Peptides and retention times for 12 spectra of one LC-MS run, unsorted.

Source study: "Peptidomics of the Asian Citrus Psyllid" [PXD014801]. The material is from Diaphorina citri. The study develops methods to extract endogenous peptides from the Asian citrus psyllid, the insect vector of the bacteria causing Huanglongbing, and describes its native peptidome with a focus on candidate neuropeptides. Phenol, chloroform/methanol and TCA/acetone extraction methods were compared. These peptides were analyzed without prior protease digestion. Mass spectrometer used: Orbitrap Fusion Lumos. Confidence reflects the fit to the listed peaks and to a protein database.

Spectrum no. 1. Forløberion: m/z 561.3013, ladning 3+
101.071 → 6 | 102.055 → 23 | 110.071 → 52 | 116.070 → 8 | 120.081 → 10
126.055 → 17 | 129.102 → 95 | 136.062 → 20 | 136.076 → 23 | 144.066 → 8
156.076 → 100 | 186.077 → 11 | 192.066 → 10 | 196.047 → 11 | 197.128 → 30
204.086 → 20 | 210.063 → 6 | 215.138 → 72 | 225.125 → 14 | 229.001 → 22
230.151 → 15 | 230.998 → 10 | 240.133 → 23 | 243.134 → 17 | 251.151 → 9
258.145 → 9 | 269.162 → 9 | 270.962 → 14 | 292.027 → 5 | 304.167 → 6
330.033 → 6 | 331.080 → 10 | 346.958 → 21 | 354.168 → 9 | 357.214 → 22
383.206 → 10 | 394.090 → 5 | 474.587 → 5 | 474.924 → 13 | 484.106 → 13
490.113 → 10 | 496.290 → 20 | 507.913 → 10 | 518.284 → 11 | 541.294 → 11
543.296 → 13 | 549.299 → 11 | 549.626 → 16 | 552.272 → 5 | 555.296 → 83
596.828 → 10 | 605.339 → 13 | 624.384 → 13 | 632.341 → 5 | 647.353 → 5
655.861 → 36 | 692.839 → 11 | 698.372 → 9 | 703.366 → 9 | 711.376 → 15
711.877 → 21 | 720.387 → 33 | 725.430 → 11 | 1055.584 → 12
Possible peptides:
  ELETKNNQTKLNLH (prob. 99%)
Fragment annotation: [(156.076, "y1 +H"), (269.162, "y2 +L"), (383.206, "y3 +N"), (496.290, "y4 +L"), (624.384, "y5 +K"), (725.430, "y6 +T"), (541.294, "y9 2+ +NNQ"), (605.339, "y10 2+ +K"), (655.861, "y11 2+ +T"), (720.387, "y12 2+ +E"), (518.284, "y13 3+ +L"), (243.134, "b2 +EL"), (251.151, "y2-H2O"), (240.133, "y4-NH3 2+"), (596.828, "y10-NH3 2+"), (647.353, "y11-NH3 2+"), (711.376, "y12-H2O 2+"), (711.877, "y12-NH3 2+"), (225.125, "b2-H2O"), (354.168, "b3-H2O"), (698.372, "b12-H2O 2+"), (102.055, "a1"), (215.138, "a2"), (555.296, "precursor-H2O 3+"), (230.151, "internal TK"), (101.071, "Q immonium"), (110.071, "H immonium")]
Retention time: 23.8 min

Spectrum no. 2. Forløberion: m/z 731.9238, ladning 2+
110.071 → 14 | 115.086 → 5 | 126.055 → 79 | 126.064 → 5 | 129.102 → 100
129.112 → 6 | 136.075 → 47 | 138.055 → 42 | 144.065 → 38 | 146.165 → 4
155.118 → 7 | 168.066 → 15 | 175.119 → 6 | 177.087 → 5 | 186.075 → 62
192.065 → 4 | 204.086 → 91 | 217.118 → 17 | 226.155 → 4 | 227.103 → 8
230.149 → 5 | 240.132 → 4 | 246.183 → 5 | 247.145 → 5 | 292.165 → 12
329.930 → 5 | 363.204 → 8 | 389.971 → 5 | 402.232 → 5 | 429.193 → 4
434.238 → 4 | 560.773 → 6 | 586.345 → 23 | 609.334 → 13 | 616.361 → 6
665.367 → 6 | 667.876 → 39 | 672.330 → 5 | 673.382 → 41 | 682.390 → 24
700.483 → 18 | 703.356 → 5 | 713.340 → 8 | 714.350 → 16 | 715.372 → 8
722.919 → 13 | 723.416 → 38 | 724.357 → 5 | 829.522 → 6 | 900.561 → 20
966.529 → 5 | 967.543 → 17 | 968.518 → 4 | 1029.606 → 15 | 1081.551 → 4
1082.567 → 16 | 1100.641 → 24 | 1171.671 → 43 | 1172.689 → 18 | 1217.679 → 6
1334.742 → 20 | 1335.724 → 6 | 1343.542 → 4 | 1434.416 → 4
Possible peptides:
  KYAAEAEKRGLKV (prob. 99%)
Fragment annotation: [(246.183, "y2 +KV"), (700.483, "y6"), (829.522, "y7 +E"), (900.561, "y8 +A"), (1029.606, "y9 +E"), (1100.641, "y10 +A"), (1171.671, "y11 +A"), (586.345, "y11 2+"), (1334.742, "y12 +Y"), (667.876, "y12 2+"), (292.165, "b2 +KY"), (363.204, "b3 +A"), (434.238, "b4 +A"), (609.334, "b11 2+"), (673.382, "b12 2+ +K"), (722.919, "precursor-H2O 2+"), (723.416, "precursor-NH3 2+"), (129.112, "R immonium"), (136.075, "Y immonium")]
Retention time: 21.2 min

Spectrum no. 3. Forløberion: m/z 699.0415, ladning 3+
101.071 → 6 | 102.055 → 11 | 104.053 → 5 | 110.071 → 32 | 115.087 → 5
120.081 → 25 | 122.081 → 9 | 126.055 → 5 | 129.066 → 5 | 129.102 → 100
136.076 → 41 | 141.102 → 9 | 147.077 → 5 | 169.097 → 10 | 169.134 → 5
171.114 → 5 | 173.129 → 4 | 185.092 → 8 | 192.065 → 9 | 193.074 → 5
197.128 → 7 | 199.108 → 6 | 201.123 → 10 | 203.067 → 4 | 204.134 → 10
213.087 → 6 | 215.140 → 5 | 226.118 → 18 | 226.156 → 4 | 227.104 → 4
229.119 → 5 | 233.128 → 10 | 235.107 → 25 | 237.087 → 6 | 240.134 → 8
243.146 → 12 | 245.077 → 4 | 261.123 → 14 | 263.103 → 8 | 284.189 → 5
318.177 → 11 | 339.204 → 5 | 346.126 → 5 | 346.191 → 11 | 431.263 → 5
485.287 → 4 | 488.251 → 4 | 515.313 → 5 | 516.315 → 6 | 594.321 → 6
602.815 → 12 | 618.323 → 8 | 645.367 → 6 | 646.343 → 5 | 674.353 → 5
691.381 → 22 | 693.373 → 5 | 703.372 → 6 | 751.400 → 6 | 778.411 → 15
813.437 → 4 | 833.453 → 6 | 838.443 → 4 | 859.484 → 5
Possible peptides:
  DFNKIKITEDISPYINKG (prob. 99%)
Fragment annotation: [(204.134, "y2 +KG"), (318.177, "y3 +N"), (431.263, "y4 +I"), (594.321, "y5 +Y"), (691.381, "y6 +P"), (346.191, "y6 2+"), (778.411, "y7 +S"), (263.103, "b2 +DF"), (618.323, "b5 +NKI"), (602.815, "b10 2+"), (751.400, "b13 2+ +ISP"), (674.353, "y6-NH3"), (235.107, "a2"), (693.373, "precursor-NH3 3+"), (346.126, "internal TED"), (488.251, "internal PYIN"), (102.055, "E immonium"), (120.081, "F immonium"), (136.076, "Y immonium")]
Retention time: 37.5 min

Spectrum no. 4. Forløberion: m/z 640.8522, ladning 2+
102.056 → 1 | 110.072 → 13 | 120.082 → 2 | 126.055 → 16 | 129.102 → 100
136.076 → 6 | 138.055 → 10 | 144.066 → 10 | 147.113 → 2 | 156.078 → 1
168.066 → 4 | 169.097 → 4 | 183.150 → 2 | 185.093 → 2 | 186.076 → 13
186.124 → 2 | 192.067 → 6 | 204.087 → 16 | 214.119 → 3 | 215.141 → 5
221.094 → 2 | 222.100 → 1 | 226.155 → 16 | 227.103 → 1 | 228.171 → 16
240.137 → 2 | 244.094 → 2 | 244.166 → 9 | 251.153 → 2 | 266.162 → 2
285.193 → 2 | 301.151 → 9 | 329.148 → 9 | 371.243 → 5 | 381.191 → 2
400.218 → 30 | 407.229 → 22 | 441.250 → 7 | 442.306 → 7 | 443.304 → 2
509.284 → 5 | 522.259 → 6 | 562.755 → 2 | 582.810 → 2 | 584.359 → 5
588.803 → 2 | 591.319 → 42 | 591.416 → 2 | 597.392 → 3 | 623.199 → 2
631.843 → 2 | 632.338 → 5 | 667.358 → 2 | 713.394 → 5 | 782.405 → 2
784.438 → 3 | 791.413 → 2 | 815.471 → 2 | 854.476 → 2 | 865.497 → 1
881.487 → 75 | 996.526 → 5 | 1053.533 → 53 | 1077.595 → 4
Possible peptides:
  VKGDPAENVRPV (prob. 99%)
Fragment annotation: [(215.141, "y2 +PV"), (371.243, "y3 +R"), (584.359, "y5 +NV"), (713.394, "y6 +E"), (784.438, "y7 +A"), (881.487, "y8 +P"), (441.250, "y8 2+"), (996.526, "y9 +D"), (1053.533, "y10 +G"), (591.319, "y11 2+ +K"), (228.171, "b2 +VK"), (285.193, "b3 +G"), (400.218, "b4 +D"), (582.810, "y11-NH3 2+"), (631.843, "precursor-H2O 2+"), (632.338, "precursor-NH3 2+"), (169.097, "internal PA"), (186.124, "internal KG"), (214.119, "internal NV"), (244.094, "internal EN"), (301.151, "internal KGD"), (667.358, "internal PAENVR"), (102.056, "E immonium")]
Retention time: 23.5 min

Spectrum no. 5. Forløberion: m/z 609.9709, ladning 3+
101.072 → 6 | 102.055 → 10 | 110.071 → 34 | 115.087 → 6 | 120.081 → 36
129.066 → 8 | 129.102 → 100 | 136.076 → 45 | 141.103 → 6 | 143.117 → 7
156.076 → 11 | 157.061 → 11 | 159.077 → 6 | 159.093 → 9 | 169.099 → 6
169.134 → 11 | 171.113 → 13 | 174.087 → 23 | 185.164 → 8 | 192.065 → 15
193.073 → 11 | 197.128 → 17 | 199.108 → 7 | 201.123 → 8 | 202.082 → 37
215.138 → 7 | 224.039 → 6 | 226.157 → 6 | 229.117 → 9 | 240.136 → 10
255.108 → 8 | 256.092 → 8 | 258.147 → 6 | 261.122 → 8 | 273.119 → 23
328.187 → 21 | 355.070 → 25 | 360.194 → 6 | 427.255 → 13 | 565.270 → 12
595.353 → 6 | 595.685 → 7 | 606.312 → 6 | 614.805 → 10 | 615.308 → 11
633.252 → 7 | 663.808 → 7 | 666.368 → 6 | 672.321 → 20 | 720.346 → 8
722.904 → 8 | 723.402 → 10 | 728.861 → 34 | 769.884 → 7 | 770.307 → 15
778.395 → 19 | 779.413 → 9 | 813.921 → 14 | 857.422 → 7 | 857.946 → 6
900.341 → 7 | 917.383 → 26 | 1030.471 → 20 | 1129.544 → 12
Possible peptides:
  NSAVLDVVIFHRDDNN (prob. 99%)
Fragment annotation: [(633.252, "y5"), (770.307, "y6 +H"), (917.383, "y7 +F"), (1030.471, "y8 +I"), (1129.544, "y9 +V"), (565.270, "y9 2+"), (614.805, "y10 2+ +V"), (672.321, "y11 2+ +D"), (728.861, "y12 2+ +L"), (778.395, "y13 2+ +V"), (813.921, "y14 2+ +A"), (857.422, "y15 2+ +S"), (202.082, "b2 +NS"), (273.119, "b3 +A"), (663.808, "y11-NH3 2+"), (720.346, "y12-NH3 2+"), (769.884, "y13-NH3 2+"), (255.108, "b3-H2O"), (256.092, "b3-NH3"), (174.087, "a2"), (143.117, "internal AV-CO"), (159.077, "internal SA"), (171.113, "internal AV"), (201.123, "internal LD-CO"), (229.117, "internal LD"), (328.187, "internal VLD"), (427.255, "internal VLDV"), (110.071, "H immonium"), (120.081, "F immonium"), (615.308, "y10 2+ isotope")]
Retention time: 40.8 min

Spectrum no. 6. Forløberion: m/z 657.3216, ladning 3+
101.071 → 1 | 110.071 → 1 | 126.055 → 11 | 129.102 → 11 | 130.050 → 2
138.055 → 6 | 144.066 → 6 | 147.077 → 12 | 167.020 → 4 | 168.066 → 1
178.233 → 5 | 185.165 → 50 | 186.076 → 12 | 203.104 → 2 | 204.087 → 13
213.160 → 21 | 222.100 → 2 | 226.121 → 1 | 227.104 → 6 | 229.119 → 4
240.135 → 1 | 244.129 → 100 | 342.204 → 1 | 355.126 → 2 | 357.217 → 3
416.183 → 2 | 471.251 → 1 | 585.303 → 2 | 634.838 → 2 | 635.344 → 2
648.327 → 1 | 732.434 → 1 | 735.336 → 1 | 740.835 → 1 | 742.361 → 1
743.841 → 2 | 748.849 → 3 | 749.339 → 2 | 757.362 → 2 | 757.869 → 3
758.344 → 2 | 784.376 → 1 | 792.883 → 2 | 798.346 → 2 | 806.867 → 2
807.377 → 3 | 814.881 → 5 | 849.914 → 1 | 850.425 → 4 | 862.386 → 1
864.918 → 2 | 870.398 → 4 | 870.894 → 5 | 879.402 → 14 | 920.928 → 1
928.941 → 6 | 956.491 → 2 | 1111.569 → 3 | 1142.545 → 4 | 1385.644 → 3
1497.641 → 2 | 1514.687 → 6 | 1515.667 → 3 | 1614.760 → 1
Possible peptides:
  IVEDQGEKENNKDNLPQ (prob. 99%)
Fragment annotation: [(147.077, "y1 +Q"), (244.129, "y2 +P"), (357.217, "y3 +L"), (471.251, "y4 +N"), (1385.644, "y12"), (757.362, "y13 2+ +Q"), (814.881, "y14 2+ +D"), (879.402, "y15 2+ +E"), (928.941, "y16 2+ +V"), (213.160, "b2 +IV"), (342.204, "b3 +E"), (1142.545, "b10"), (807.377, "b14 2+"), (130.050, "y1-NH3"), (226.121, "y2-H2O"), (227.104, "y2-NH3"), (748.849, "y13-NH3 2+"), (870.398, "y15-H2O 2+"), (870.894, "y15-NH3 2+"), (185.165, "a2"), (229.119, "internal VE"), (101.071, "Q immonium"), (757.869, "y13 2+ isotope")]
Retention time: 20.1 min

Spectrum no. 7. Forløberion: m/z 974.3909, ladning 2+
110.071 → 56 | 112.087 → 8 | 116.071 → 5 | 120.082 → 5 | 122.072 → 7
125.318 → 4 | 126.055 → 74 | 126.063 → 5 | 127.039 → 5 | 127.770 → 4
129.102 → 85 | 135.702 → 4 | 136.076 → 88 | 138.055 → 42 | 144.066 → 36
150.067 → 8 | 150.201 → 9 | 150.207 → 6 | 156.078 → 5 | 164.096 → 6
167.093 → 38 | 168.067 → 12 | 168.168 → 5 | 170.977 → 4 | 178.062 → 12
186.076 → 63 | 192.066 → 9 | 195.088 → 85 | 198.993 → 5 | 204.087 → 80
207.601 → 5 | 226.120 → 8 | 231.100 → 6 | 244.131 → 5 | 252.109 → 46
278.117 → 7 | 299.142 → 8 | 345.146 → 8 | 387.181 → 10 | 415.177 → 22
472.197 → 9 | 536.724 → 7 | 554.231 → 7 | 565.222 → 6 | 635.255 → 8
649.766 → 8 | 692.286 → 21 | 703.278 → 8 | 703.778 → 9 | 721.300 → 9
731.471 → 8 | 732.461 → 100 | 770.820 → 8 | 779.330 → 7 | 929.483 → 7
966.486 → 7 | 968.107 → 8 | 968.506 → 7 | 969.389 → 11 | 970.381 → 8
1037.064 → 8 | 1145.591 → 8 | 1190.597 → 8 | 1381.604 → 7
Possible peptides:
  GHGYGYGGYGHGYGGYYY (prob. 99%)
Fragment annotation: [(345.146, "y2 +YY"), (565.222, "y4 +GY"), (195.088, "b2 +GH"), (252.109, "b3 +G"), (415.177, "b4 +Y"), (472.197, "b5 +G"), (635.255, "b6 +Y"), (692.286, "b7 +G"), (969.389, "b10 +GYG"), (167.093, "a2"), (387.181, "a4"), (278.117, "internal GYG"), (110.071, "H immonium"), (136.076, "Y immonium")]
Retention time: 29.7 min

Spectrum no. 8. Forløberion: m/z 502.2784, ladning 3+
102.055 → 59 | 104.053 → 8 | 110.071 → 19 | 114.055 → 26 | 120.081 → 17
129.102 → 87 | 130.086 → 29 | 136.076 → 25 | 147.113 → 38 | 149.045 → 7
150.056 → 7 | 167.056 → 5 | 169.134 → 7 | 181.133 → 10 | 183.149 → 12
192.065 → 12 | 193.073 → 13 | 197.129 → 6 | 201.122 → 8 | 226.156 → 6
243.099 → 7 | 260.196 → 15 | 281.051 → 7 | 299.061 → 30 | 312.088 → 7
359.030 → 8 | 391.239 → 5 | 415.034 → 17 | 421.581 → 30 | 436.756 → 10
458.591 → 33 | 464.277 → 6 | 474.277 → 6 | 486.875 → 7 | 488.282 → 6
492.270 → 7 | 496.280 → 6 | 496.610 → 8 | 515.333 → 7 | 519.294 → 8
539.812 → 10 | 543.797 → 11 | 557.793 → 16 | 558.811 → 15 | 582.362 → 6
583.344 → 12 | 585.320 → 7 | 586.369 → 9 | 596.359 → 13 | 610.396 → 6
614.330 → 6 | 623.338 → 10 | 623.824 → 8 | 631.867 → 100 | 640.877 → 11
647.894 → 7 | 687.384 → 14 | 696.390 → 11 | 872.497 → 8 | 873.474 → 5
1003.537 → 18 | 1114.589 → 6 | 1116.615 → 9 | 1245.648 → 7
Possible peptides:
  (ac)-AEPKERTFLMIK (prob. 99%)
Fragment annotation: [(147.113, "y1 +K"), (260.196, "y2 +I"), (391.239, "y3 +M"), (519.294, "y8 2+"), (583.344, "y9 2+ +K"), (631.867, "y10 2+ +P"), (421.581, "y10 3+"), (696.390, "y11 2+ +E"), (114.055, "b1 +(ac)-A"), (243.099, "b2 +E"), (1114.589, "b9"), (557.793, "b9 2+"), (129.102, "y1-H2O"), (130.086, "y1-NH3"), (687.384, "y11-H2O 2+"), (496.280, "precursor-H2O 3+"), (496.610, "precursor-NH3 3+"), (102.055, "E immonium"), (104.053, "M immonium"), (120.081, "F immonium")]
Retention time: 35.5 min

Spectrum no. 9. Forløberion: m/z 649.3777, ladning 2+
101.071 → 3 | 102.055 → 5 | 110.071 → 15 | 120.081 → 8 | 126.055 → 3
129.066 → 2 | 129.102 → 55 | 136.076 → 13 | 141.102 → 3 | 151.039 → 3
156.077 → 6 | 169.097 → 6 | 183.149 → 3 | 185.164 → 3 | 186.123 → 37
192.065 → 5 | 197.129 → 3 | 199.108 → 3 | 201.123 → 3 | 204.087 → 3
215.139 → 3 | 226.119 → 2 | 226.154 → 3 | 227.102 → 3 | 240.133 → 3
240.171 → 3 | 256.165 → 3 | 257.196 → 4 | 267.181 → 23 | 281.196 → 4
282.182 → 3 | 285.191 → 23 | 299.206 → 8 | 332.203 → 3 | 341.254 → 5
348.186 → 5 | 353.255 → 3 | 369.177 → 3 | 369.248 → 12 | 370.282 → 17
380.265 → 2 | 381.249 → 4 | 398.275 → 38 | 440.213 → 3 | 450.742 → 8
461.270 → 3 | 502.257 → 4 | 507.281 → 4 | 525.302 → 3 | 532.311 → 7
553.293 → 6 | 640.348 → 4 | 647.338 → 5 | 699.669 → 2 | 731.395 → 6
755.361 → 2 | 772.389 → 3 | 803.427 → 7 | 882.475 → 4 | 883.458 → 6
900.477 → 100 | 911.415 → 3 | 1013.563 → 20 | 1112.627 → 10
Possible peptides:
  GKVLPGVDALSNK (prob. 99%)
Fragment annotation: [(348.186, "y3 +SNK"), (461.270, "y4 +L"), (532.311, "y5 +A"), (647.338, "y6 +D"), (803.427, "y8 +GV"), (900.477, "y9 +P"), (450.742, "y9 2+"), (1013.563, "y10 +L"), (507.281, "y10 2+"), (1112.627, "y11 +V"), (186.123, "b2 +GK"), (285.191, "b3 +V"), (398.275, "b4 +L"), (129.102, "y1-H2O"), (882.475, "y9-H2O"), (883.458, "y9-NH3"), (169.097, "b2-NH3"), (267.181, "b3-H2O"), (380.265, "b4-H2O"), (381.249, "b4-NH3"), (257.196, "a3"), (370.282, "a4"), (201.123, "internal LS"), (341.254, "internal KVL"), (369.177, "internal PGVD"), (440.213, "internal PGVDA"), (553.293, "internal PGVDAL")]
Retention time: 30.6 min

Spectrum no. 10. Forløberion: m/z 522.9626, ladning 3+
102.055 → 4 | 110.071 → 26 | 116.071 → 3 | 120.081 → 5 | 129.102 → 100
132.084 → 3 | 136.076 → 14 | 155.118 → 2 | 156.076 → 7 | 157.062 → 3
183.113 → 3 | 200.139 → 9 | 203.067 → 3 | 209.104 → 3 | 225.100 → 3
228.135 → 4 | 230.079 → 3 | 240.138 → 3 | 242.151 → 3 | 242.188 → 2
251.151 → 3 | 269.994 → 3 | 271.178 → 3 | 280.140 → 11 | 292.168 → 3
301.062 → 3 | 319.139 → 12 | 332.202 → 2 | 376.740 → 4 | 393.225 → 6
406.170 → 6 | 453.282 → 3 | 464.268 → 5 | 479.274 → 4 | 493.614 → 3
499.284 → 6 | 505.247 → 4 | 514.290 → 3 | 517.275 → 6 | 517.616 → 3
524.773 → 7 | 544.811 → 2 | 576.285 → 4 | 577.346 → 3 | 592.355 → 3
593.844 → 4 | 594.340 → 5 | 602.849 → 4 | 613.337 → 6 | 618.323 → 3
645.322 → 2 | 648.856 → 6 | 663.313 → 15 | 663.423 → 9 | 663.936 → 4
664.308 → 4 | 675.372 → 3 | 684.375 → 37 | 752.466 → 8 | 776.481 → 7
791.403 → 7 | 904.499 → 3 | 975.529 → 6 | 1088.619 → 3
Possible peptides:
  AKAAHLALKSAVSHY (prob. 99%)
Fragment annotation: [(319.139, "y2 +HY"), (406.170, "y3 +S"), (505.247, "y4 +V"), (576.285, "y5 +A"), (663.313, "y6 +S"), (791.403, "y7 +K"), (904.499, "y8 +L"), (975.529, "y9 +A"), (1088.619, "y10 +L"), (544.811, "y10 2+"), (613.337, "y11 2+ +H"), (648.856, "y12 2+ +A"), (684.375, "y13 2+ +A"), (499.284, "y14 3+ +K"), (200.139, "b2 +AK"), (271.178, "b3 +A"), (479.274, "b5 +AH"), (240.138, "b5 2+"), (592.355, "b6 +L"), (332.202, "b7 2+ +A"), (776.481, "b8 +L"), (675.372, "y13-H2O 2+"), (183.113, "b2-NH3"), (209.104, "internal AH"), (225.100, "internal SH"), (242.188, "internal LK"), (251.151, "internal HL"), (280.140, "internal AAH"), (393.225, "internal AAHL"), (110.071, "H immonium"), (136.076, "Y immonium")]
Retention time: 25.6 min

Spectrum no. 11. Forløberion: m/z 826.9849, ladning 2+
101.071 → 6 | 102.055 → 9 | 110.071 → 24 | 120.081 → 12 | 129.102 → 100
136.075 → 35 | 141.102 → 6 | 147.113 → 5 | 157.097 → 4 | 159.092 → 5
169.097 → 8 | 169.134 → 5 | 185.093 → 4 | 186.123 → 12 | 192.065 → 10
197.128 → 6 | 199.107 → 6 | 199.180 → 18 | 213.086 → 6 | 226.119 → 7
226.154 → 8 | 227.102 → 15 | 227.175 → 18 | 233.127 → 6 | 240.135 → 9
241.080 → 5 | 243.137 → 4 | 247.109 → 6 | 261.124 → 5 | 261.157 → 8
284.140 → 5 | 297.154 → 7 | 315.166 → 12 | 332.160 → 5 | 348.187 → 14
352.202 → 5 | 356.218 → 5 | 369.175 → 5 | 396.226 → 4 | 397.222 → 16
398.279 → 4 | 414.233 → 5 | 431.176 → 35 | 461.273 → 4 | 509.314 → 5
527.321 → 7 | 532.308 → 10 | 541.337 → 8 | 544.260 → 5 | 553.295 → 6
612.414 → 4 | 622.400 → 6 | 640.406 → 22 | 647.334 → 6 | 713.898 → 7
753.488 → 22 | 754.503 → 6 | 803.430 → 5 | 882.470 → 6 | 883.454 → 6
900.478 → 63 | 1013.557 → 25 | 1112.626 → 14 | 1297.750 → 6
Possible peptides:
  LLEGKVLPGVDALSNK (prob. 99%)
Fragment annotation: [(147.113, "y1 +K"), (261.157, "y2 +N"), (348.187, "y3 +S"), (461.273, "y4 +L"), (532.308, "y5 +A"), (647.334, "y6 +D"), (803.430, "y8 +GV"), (900.478, "y9 +P"), (1013.557, "y10 +L"), (1112.626, "y11 +V"), (1297.750, "y13 +GK"), (713.898, "y14 2+ +E"), (227.175, "b2 +LL"), (356.218, "b3 +E"), (541.337, "b5 +GK"), (640.406, "b6 +V"), (753.488, "b7 +L"), (129.102, "y1-H2O"), (882.470, "y9-H2O"), (883.454, "y9-NH3"), (622.400, "b6-H2O"), (199.180, "a2"), (297.154, "internal EGK-H2O"), (315.166, "internal EGK"), (369.175, "internal PGVD"), (398.279, "internal GKVL"), (414.233, "internal EGKV"), (553.295, "internal PGVDAL"), (102.055, "E immonium")]
Retention time: 37.4 min

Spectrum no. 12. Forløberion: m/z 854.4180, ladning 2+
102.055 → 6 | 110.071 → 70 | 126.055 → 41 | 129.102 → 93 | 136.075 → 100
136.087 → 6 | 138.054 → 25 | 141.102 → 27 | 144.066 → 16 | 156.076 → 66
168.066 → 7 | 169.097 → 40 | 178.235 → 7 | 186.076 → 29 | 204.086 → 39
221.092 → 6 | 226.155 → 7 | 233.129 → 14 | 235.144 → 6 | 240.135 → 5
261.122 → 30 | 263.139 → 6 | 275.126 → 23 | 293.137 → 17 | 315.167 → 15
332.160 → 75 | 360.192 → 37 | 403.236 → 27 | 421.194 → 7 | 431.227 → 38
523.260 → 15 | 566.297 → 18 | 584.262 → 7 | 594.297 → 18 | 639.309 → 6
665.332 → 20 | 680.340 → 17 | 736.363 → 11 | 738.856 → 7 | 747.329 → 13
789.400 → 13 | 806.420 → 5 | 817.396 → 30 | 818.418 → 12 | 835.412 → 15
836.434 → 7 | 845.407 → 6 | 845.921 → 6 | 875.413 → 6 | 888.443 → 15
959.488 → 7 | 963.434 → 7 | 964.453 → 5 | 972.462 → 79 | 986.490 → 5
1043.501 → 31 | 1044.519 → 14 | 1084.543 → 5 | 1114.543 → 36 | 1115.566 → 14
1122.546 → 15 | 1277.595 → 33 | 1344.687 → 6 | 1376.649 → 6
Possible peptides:
  APYVYAAPKYYGAHH (prob. 99%)
Fragment annotation: [(156.076, "y1 +H"), (293.137, "y2 +H"), (421.194, "y4 +GA"), (584.262, "y5 +Y"), (747.329, "y6 +Y"), (875.413, "y7 +K"), (972.462, "y8 +P"), (1043.501, "y9 +A"), (1114.543, "y10 +A"), (1277.595, "y11 +Y"), (639.309, "y11 2+"), (1376.649, "y12 +V"), (169.097, "b2 +AP"), (332.160, "b3 +Y"), (431.227, "b4 +V"), (594.297, "b5 +Y"), (665.332, "b6 +A"), (736.363, "b7 +A"), (1344.687, "b12"), (275.126, "y2-H2O"), (680.340, "y12-NH3 2+"), (141.102, "a2"), (403.236, "a4"), (566.297, "a5"), (845.407, "precursor-H2O 2+"), (221.092, "internal YG"), (226.155, "internal PK"), (233.129, "internal PY-CO"), (235.144, "internal YV-CO"), (240.135, "internal AAP"), (261.122, "internal PY"), (263.139, "internal YV"), (360.192, "internal PYV"), (110.071, "H immonium"), (136.075, "Y immonium")]
Retention time: 26.6 min